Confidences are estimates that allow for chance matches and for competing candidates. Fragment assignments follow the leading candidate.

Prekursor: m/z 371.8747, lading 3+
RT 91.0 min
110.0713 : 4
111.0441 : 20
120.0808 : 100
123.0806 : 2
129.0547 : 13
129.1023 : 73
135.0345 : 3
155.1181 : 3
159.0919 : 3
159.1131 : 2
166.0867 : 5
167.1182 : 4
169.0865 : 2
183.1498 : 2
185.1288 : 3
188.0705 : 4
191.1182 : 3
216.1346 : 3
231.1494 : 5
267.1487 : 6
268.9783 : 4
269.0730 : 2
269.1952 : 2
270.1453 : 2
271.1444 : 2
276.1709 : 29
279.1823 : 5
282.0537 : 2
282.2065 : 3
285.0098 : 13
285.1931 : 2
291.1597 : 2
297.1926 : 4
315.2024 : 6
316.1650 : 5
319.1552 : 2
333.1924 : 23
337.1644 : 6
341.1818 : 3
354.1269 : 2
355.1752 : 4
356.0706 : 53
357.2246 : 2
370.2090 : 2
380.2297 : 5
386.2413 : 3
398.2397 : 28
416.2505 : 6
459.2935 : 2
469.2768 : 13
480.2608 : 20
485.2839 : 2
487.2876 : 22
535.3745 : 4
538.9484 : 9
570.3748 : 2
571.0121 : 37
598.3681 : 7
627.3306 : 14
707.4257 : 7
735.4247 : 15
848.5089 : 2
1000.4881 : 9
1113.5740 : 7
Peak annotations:
m/z 120.08: imm. F
m/z 159.09: imm. W
m/z 216.13: b2
m/z 297.19: b3-H2O
m/z 315.20: b3
m/z 316.17: y2-NH3
m/z 333.19: y2
m/z 398.24: b4-H2O
m/z 416.25: b4
m/z 459.29: a5
m/z 469.28: b5-H2O
m/z 480.26: y3
m/z 487.29: b5
m/z 627.33: y4
Sequences that fit:
1. KSVTAFFKW (99%)
Precursor error: +0.4 ppm
Cleavages seen: 6 of 8
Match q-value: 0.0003
Taxon: Homo sapiens
Precursor neutral mass: 1112.602 Da
Order not fixed by the main ion series: K1-S2, K8-W9

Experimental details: The sample analysed here came from Homo sapiens. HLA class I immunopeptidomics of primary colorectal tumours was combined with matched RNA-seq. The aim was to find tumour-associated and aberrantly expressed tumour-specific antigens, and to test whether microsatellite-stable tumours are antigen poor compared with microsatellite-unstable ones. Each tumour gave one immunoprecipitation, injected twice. Sample details: material: primary tumor tissue (colon); clinical group: colorectal adenocarcinoma; extract: HLA class I peptides (W6/32 immunoprecipitation). Data were acquired on peptides that had not been treated with a protease. These spectra were measured on Orbitrap Ascend.